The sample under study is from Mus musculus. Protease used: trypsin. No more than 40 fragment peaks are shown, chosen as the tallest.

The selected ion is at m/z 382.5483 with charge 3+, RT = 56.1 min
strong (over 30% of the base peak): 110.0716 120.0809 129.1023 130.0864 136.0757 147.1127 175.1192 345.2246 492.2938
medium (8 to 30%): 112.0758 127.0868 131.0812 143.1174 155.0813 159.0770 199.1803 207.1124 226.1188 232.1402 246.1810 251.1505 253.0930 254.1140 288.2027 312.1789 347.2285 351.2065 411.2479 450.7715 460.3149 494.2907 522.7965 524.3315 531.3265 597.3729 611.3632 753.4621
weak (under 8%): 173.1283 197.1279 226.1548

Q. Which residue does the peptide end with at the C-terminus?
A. K = lysine.

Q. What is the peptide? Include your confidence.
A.
#1 TGSFK[+27.9949]HLTVK | 0.85

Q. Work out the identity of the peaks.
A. 110.0716 (imm. H); 120.0809 (imm. F); 129.1023 (y(1)-H2O+); 130.0864 (y(1)-NH3+); 131.0812 (a(2)+); 147.1127 (y(1)+); 159.0770 (b(2)+); 246.1810 (y(2)+); 347.2285 (y(3)+); 450.7715 (y(7)++); 460.3149 (y(4)+); 494.2907 (y(8)++); 522.7965 (y(9)++); 597.3729 (y(5)+); 753.4621 (y(6)+)

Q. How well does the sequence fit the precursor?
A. With a calculated m/z of 382.5486, the error comes to -0.9 ppm.

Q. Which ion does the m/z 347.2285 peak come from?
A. m/z 347.2285: y(3)+, the last 3 residues (TVK), charge 1+.

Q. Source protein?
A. ATP synthase F(0) complex subunit g, mitochondrial (Atp5mg, Q9CPQ8), residues 62 to 71; it is shared, with other genes numbering 1.